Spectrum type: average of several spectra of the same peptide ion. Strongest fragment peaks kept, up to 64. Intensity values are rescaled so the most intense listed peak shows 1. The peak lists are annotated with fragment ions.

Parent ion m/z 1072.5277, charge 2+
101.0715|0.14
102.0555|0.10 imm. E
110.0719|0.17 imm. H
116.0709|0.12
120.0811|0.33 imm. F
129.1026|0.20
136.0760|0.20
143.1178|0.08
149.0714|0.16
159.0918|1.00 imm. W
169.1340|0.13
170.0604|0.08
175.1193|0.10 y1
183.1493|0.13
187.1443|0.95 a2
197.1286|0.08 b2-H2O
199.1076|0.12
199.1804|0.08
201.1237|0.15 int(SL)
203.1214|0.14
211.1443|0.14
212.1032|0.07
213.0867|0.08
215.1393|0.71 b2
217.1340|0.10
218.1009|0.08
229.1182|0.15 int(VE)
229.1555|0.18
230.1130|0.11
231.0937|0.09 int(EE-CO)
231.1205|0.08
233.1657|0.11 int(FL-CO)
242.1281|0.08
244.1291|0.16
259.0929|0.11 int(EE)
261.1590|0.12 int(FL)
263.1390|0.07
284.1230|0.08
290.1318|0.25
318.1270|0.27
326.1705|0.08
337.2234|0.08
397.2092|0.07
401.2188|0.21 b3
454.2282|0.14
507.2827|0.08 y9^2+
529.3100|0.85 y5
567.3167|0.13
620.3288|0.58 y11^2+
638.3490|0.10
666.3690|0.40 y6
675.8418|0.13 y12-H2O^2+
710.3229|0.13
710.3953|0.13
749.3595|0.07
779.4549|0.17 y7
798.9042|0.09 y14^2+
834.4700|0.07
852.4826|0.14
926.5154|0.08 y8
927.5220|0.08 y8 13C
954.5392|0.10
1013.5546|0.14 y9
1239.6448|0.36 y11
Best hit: TIWM(+15.99)VEEPESFLHPSLGR
Confidence in the match: confident
Not ruled out: n/a
Calculated mass: 2143.0408 Da | Intensity explained: 62% | Cleavages seen: 10 of 17

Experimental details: Source species: Escherichia coli. Fragmentation was carried out by HCD.